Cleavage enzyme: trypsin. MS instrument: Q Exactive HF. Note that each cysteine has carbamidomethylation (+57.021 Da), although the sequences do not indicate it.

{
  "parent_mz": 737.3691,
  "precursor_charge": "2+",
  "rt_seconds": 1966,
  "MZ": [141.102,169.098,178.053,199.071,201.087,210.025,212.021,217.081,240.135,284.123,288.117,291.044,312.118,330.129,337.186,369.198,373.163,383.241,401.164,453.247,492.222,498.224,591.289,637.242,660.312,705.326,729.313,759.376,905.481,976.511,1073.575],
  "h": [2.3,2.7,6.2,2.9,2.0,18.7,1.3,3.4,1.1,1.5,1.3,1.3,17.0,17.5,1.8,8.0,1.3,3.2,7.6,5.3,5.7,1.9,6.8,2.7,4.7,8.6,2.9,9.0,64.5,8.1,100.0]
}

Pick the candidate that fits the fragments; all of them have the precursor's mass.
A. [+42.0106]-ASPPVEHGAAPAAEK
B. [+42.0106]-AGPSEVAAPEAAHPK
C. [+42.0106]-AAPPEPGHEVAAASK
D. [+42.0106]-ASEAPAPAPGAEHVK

The answer is D.

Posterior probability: 0.99
Fragment assignments: 383.24 is y3, 369.20 is y7++, 905.48 is y9, 453.25 is y9++, 976.51 is y10, 1073.58 is y11, 201.09 is b2, 330.13 is b3, 401.16 is b4, 498.22 is b5, 312.12 is b3-H2O, 141.10 is AP-CO internal, 169.10 is AP internal, 199.07 is SE-H2O internal, 217.08 is SE internal, 240.14 is APA internal, 288.12 is SEA internal, 337.19 is APAP internal, 492.22 is PGAEH internal, 591.29 is PGAEHV internal